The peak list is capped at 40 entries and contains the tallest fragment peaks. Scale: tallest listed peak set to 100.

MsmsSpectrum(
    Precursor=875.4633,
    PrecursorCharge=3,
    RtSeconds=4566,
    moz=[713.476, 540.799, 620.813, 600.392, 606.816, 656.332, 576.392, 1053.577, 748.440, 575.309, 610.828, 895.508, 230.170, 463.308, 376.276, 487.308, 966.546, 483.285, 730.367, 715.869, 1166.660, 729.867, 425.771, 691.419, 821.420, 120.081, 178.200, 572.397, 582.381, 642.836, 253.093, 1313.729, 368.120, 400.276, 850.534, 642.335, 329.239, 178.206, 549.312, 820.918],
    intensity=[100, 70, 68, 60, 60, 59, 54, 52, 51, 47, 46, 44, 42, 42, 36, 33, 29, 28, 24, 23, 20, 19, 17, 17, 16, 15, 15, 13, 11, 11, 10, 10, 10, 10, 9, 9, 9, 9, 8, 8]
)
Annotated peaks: 376.28 = y1 +K[+229.1629], 463.31 = y2 +S, 576.39 = y3 +L, 691.42 = y4 +D, 748.44 = y5 +G, 895.51 = y6 +F, 966.55 = y7 +A, 1053.58 = y8 +S, 1166.66 = y9 +L, 1313.73 = y10 +F, 329.24 = b1 +[+229.1629]-V, 400.28 = b2 +A, 487.31 = b3 +S, 600.39 = b4 +I, 713.48 = b5 +L, 850.53 = b6 +H, 425.77 = b6²⁺, 483.29 = b7²⁺ +D, 540.80 = b8²⁺ +D, 620.81 = b9²⁺ +C[+57.0215], 656.33 = b10²⁺ +A, 729.87 = b11²⁺ +F, 582.38 = b4-H2O, 820.92 = b13-H2O²⁺, 572.40 = a4, 253.09 = internal HD, 368.12 = internal HDD, 120.08 = Imm-F, 230.17 = intact tag, 730.37 = b11²⁺+i
Candidate: [+229.1629]-VASILHDDC[+57.0215]AFLSAFGDLSK[+229.1629], very high, 99%
Modified residues: a TMT 6/10/11-plex tag on the N-terminus, carbamidomethylation on C9 and a TMT 6/10/11-plex tag on K20; Calculated mass: 2623.3722 Da; Error: -1.6 ppm; Matched intensity: 80%; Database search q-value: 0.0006; Source protein: Endoplasmic reticulum resident protein 44 (Erp44, Q9D1Q6); Residues: 181-200; Organism: Mus musculus; Neutral mass: 2623.368 Da

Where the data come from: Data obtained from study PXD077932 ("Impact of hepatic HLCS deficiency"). Taxonomy: Mus musculus. The sample: run type: fraction series; material: liver; genotype: Hlcs floxed; time: 24 h fasted; tmt mix: eGFP-injected control and iCre-injected Hlcs liver knockout; fraction: 11. Digest: trypsin. The fragmentation method was HCD, and the measurements were made on Orbitrap Fusion Lumos.